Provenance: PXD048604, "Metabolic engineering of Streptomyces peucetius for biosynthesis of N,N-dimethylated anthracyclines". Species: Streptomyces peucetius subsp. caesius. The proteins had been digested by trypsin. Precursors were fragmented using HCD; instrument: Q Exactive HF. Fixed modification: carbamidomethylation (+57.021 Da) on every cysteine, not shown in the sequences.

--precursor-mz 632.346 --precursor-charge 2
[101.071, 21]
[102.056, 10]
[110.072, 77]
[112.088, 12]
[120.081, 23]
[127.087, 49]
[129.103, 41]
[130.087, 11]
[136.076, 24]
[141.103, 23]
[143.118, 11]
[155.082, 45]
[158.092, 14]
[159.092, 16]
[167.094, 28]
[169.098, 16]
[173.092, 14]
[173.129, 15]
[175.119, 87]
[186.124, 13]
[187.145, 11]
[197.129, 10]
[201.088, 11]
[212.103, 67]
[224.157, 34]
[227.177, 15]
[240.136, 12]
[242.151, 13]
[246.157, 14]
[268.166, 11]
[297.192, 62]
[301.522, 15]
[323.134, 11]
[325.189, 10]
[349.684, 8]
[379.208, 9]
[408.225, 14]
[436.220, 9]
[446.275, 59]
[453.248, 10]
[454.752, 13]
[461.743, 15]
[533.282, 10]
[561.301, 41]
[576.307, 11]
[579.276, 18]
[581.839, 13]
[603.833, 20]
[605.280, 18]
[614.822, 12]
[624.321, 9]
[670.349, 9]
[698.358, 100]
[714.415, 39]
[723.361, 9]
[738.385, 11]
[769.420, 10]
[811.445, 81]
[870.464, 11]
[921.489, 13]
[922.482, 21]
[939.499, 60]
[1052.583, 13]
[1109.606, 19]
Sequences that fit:
#1 GPGLQLHDSLAR, probability 99%
Modified residues: none
Formula: C54H90N18O17
Matched intensity: 63%
Bonds covered: 10 of 11
Observed mass: 1262.677 Da
Order not shown by the fragments: S9-L10
Interpreted peaks:
  175.12 y1
  246.16 y2
  446.28 y4
  561.30 y5
  698.36 y6
  349.68 y6(2+)
  811.45 y7
  939.50 y8
  1052.58 y9
  1109.61 y10
  603.83 y11(2+)
  155.08 b2
  212.10 b3
  325.19 b4
  453.25 b5
  158.09 y1-NH3
  921.49 y8-H2O
  922.48 y8-NH3
  461.74 y8-NH3(2+)
  436.22 b5-NH3
  127.09 a2
  297.19 a4
  242.15 int LQ
  268.17 int PGL
  379.21 int QLH
  101.07 immonium Q
  110.07 immonium H
  112.09 immonium R-NH3